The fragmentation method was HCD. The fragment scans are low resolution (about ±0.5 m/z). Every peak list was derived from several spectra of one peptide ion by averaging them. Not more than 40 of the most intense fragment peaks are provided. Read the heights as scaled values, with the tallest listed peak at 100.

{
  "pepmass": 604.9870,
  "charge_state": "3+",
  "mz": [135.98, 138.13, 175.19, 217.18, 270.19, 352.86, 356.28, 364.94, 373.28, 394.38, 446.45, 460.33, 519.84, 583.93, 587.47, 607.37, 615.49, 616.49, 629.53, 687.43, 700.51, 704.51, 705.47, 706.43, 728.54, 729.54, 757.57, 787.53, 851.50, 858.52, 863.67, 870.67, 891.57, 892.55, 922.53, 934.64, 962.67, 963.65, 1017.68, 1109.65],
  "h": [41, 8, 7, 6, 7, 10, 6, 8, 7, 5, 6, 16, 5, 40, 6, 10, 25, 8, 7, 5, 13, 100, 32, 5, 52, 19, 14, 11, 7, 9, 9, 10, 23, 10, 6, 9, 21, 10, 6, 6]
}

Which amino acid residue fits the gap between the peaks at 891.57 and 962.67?
A residue mass of 71.04, that of alanine (A), matches the observed gap of 71.10.

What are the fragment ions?
  175.19 y1 +R
  373.28 y3 +PT
  460.33 y4 +S
  607.37 y5 +F
  704.51 y6 +P
  352.86 y6^2
  851.50 y7 +M[+15.9949]
  922.53 y8 +A
  270.19 b2 +RI
  615.49 b5 +PTF
  728.54 b6 +L
  364.94 b6^2
  891.57 b7 +Y
  446.45 b7^2
  962.67 b8 +A
  1109.65 b9 +M[+15.9949]
  356.28 y3-NH3
  687.43 y6-NH3
  587.47 a5
  700.51 a6
  934.64 a8
  616.49 b5 13C
  705.47 y6 13C
  729.54 b6 13C
  892.55 b7 13C
  963.65 b8 13C

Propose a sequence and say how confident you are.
{"RIPTFLYAM[+15.9949]PFSPTR": 0.99}

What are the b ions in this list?
b2, b5, b6, b7, b8 and b9.

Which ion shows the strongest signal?
m/z 704.51 is identified as y6, representing the last 6 residues (PFSPTR), charge 1+.